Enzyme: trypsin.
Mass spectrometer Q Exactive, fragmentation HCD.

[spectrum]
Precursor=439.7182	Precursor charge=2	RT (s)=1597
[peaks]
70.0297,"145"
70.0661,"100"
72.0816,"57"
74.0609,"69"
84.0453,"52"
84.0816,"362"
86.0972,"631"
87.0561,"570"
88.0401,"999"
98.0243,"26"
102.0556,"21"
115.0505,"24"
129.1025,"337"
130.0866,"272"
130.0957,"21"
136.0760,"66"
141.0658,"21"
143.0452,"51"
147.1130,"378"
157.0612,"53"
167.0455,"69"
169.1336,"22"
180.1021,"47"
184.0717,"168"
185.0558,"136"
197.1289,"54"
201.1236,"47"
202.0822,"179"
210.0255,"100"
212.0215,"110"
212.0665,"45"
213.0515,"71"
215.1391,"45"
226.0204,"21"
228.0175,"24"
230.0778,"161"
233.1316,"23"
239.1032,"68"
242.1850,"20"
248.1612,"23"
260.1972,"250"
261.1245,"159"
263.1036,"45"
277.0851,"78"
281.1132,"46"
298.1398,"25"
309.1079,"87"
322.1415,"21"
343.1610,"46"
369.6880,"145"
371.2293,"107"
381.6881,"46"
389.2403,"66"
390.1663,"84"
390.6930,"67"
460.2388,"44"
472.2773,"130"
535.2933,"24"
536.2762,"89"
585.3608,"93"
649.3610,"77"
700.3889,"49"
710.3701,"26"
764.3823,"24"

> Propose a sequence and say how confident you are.
NDLM(+15.99)Q(+0.98)LK (0.99)

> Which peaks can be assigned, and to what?
* 147.1130 = y1
* 260.1972 = y2
* 389.2403 = y3
* 536.2762 = y4
* 649.3610 = y5
* 764.3823 = y6
* 230.0778 = b2
* 343.1610 = b3
* 129.1025 = y1-H2O
* 130.0866 = y1-NH3
* 242.1850 = y2-H2O
* 371.2293 = y3-H2O
* 472.2773 = y4-CH4SO
* 585.3608 = y5-CH4SO
* 700.3889 = y6-CH4SO
* 212.0665 = b2-H2O
* 213.0515 = b2-NH3
* 87.0561 = a1
* 202.0822 = a2
* 84.0816 = immonium K-NH3
* 86.0972 = immonium L/I
* 88.0401 = immonium D

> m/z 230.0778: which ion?
Ion: b2. m/z: 230.0778. Corresponds to the first 2 residues (ND), charge 1+.

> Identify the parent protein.
Calcium-binding and coiled-coil domain-containing protein 1 (CALCOCO1, Q9P1Z2), residues 161 to 167.

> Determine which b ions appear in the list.
b2 and b3.